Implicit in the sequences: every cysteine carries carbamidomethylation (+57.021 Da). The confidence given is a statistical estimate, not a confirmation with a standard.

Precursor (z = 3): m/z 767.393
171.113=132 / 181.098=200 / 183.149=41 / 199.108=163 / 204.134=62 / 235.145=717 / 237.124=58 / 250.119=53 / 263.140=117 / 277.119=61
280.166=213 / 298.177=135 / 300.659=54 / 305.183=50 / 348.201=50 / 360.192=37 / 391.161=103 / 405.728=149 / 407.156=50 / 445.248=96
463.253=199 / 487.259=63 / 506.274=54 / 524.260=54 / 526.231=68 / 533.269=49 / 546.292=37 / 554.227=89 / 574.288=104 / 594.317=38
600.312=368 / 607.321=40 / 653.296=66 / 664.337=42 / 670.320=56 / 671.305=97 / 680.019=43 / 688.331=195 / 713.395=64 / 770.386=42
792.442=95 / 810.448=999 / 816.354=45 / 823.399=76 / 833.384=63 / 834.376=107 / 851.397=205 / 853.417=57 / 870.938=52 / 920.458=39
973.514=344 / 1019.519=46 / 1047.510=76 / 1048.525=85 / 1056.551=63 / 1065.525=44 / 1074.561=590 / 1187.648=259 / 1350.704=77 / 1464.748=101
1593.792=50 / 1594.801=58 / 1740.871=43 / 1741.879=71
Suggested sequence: YVPTVFENYITYPIHSATGK (confidence 0.99)
PTMs: none | Formula: C109H158N24O31 | Backbone bonds with an ion: 15 of 19 | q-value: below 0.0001
Labelled peaks: int. PT-CO = 171.113, int. PT-H2O = 181.098, int. PT = 199.108, y2 = 204.134, a2 = 235.145, b2 = 263.140, int. FE = 277.119, int. VPT-H2O = 280.166, int. VPT = 298.177, y6++ = 300.659, y3 = 305.183, int. PIH = 348.201, b3 = 360.192, int. FEN = 391.161, y8++ = 405.728, int. ENY = 407.156, int. PTVF = 445.248, y5 = 463.253, y9++ = 487.259, int. PIHSA = 506.274, int. FENY = 554.227, int. PTVFE = 574.288, y6 = 600.312, int. PIHSAT = 607.321, y18+++ = 680.019, int. PTVFEN = 688.331, y7 = 713.395, y8-H2O = 792.442, y8 = 810.448, y15++ = 870.938, y9 = 973.514, y18++ = 1019.519, y10-H2O = 1056.551, y10 = 1074.561, y11 = 1187.648, y12 = 1350.704, y13 = 1464.748, y14 = 1593.792, y14 iso1 = 1594.801, y15 = 1740.871, y15 iso1 = 1741.879

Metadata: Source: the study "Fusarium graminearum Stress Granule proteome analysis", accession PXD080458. The origin of the sample is Fusarium graminearum. Stress granule-enriched fraction separated by SDS-PAGE; bands excised and trypsin digested; EASY-nLC-1000 with PepMap C18, 90 min gradient; Q Exactive, positive mode, data-dependent top-10 HCD. Sample conditions: extract: stress granule-enriched fraction. Protease for the digest: trypsin. Measured on Q Exactive.